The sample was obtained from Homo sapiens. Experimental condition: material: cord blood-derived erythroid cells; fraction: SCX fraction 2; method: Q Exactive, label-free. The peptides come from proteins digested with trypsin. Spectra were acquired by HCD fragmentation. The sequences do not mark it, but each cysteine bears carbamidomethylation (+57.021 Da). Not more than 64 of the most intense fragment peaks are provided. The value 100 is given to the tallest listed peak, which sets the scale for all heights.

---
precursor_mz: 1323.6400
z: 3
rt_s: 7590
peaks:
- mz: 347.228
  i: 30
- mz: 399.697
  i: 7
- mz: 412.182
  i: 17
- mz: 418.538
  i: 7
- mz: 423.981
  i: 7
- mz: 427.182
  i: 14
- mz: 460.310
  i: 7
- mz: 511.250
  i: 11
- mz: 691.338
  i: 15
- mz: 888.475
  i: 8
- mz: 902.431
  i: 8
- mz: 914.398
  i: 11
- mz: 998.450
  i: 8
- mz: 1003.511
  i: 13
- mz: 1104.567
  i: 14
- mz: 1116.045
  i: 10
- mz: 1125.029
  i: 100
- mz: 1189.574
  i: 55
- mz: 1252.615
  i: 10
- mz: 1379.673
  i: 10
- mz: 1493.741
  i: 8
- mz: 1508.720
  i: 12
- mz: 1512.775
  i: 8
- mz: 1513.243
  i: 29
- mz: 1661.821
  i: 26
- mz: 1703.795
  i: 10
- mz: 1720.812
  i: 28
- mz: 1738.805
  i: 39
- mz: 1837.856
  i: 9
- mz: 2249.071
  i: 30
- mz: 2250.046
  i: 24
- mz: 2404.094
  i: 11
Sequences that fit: {"NTFTQVVQGNEFQNIPGEQVTEEQFTDEQGNIVTK": "90%"}
Theoretical neutral mass: 3967.8712 Da
Share of listed intensity explained: 57%
Bonds covered: 10 of 34
Species: Homo sapiens
Ion assignments: 347.23 = y3, 412.18 = int. PGEQ, 460.31 = y4, 511.25 = int. PGEQV, 691.34 = b6, 888.48 = y8, 1003.51 = y9, 1125.03 = y20^2, 1379.67 = y12, 1508.72 = y13, 1703.80 = b15-17, 1720.81 = b15, 1738.81 = y15, 1837.86 = y16, 2249.07 = y20